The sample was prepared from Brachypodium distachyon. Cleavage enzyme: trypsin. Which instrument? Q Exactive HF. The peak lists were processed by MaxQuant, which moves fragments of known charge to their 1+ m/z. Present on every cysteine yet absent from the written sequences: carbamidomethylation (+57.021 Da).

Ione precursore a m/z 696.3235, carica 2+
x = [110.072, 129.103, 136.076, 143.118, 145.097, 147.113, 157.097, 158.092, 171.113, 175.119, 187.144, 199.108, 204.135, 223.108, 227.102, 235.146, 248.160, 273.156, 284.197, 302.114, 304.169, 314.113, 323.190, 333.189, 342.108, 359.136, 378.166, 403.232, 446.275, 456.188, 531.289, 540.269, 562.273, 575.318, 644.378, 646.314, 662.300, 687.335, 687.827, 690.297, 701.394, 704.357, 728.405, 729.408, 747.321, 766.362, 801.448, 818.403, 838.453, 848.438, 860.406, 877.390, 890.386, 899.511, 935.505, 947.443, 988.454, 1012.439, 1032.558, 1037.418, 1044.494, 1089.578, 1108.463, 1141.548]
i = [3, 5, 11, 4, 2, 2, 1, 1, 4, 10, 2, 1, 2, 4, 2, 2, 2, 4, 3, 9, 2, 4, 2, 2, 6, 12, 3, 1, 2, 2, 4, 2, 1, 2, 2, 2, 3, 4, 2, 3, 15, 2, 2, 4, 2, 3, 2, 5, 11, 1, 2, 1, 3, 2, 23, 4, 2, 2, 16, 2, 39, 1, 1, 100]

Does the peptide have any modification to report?
No modifications to list.

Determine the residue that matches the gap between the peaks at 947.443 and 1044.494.
The distance between the peaks is 97.051, which fits the residue mass of proline (P), 97.053.

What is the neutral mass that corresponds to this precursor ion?
Taking the proton mass 1.00728 off the m/z and then multiplying by 2 gives 1390.632 Da.

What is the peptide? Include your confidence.
YSPPENEEIASR, near certain

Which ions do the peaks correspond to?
{"y1": 175.119, "y3": 333.189, "y4": 446.275, "y5": 575.318, "y6": 704.357, "y7": 818.403, "y8": 947.443, "y9": 1044.494, "y10": 1141.548, "y1-NH3": 158.092, "y6-NH3": 687.335, "y10-H2O^2": 562.273, "a2": 223.108, "PE-CO internal": 199.108, "PE internal": 227.102, "imm Y": 136.076}

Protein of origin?
adenylate kinase (LOC100840739, I1I0D2), residues 208 to 219.

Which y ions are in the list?
y1, y3, y4, y5, y6, y7, y8, y9 and y10.

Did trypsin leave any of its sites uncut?
No.